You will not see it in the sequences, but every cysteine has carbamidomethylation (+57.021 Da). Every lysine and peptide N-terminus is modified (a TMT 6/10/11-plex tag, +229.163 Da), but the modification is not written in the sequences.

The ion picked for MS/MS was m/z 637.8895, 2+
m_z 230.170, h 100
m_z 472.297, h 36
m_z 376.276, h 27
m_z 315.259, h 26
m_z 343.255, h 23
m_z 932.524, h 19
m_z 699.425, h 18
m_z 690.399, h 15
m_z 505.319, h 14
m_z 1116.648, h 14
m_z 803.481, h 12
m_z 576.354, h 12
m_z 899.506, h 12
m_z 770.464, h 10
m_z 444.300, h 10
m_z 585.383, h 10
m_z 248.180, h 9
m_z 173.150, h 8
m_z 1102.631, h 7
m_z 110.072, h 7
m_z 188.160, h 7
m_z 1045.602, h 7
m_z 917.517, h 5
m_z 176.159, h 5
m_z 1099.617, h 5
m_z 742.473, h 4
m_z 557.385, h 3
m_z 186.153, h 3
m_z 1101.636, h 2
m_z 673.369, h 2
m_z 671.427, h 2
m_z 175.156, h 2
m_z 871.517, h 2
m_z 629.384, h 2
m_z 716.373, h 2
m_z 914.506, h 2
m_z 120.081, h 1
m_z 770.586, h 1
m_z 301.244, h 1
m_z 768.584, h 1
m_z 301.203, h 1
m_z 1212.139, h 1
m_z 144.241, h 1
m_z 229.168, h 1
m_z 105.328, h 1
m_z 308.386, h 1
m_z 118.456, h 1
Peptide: IELNAEK (confident)
Mods: only the fixed ones; Chemical formula: C51[13C]8H101N11[15N]2O17; Calculated monoisotopic mass: 1273.7647 Da; Matched intensity: 77%; Bonds covered: 6 of 6; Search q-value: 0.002; Order not shown by the fragments: none
Labelled peaks:
- intact tag, 230.17
- b2, 472.30
- y1, 376.28
- a1, 315.26
- b1, 343.26
- y6, 932.52
- b4, 699.43
- y4, 690.40
- y2, 505.32
- y5, 803.48
- y3, 576.35
- b6, 899.51
- b5, 770.46
- a2, 444.30
- b3, 585.38
- a3, 557.39
- y4-NH3, 673.37
- a4, 671.43

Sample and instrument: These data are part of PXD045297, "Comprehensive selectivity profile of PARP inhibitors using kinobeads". The sample derives from Homo sapiens. Sample details: material: lysate mix of HEK293, K-562, HepG2 cells and placenta; method: kinobeads pull-down, TMT labelled. Peptides were produced with trypsin as the protease.